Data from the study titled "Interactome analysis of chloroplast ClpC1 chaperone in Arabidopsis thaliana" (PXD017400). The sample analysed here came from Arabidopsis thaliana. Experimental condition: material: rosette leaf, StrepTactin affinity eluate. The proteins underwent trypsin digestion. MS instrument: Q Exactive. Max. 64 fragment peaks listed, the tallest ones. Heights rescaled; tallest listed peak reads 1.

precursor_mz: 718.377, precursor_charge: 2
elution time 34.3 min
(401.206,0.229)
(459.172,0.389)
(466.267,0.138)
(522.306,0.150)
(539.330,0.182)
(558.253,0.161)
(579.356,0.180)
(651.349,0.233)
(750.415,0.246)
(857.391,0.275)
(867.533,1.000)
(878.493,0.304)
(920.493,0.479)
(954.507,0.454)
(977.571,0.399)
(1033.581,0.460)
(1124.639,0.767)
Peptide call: C(+71.04)HFVAIDIFTAK [40%]
Observed mass: 1434.739 Da
Assignments: y10 (1124.639); y9 (977.571); b3 (459.172); y8 (878.493); b7 (857.391); y5 (579.356); b4 (558.253); y4 (466.267)